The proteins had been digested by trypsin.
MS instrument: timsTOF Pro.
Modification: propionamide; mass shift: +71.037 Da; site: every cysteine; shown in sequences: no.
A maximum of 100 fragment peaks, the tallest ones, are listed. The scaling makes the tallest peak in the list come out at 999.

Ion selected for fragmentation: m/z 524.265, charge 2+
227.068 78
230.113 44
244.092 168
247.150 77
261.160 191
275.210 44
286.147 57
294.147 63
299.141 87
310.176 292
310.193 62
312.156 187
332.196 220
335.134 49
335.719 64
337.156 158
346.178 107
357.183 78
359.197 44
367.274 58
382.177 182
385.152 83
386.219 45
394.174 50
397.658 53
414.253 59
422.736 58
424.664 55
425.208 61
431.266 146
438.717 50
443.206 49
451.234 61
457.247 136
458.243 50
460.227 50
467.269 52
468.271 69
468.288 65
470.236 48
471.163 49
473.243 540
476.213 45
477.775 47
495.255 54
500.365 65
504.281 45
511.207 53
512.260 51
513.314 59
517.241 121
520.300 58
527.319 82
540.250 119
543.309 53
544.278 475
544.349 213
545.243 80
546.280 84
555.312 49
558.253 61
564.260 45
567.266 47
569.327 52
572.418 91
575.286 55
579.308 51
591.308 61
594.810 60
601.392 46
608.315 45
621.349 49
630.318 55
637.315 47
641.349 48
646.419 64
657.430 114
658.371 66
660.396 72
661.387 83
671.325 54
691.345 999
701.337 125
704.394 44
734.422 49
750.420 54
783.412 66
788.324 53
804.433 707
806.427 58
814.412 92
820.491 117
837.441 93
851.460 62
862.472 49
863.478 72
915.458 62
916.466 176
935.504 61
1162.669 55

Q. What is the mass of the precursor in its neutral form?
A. The calculation (m/z − 1.00728) × 2 returns 1046.515 Da.

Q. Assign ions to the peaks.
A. b2-NH3 (227.068) | b2 (244.092) | y2 (310.176) | internal IFA (332.196) | y5++ (346.178) | b3 (357.183) | internal FAY (382.177) | y7-NH3++ (458.243) | y3 (473.243) | y4 (544.278) | internal FAYY (545.243) | b5-NH3 (558.253) | b5 (575.286) | y5 (691.345) | y6 (804.433) | y7-NH3 (915.458)

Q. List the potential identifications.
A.
1. DQIFAYYK	0.98

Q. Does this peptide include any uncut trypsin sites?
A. Missed cleavages: none.

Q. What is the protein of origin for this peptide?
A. Cytoplasmic FMR1-interacting protein 1 (CYFIP1, Q7L576), residues 708 to 715; the same sequence is also encoded elsewhere (other genes: 1).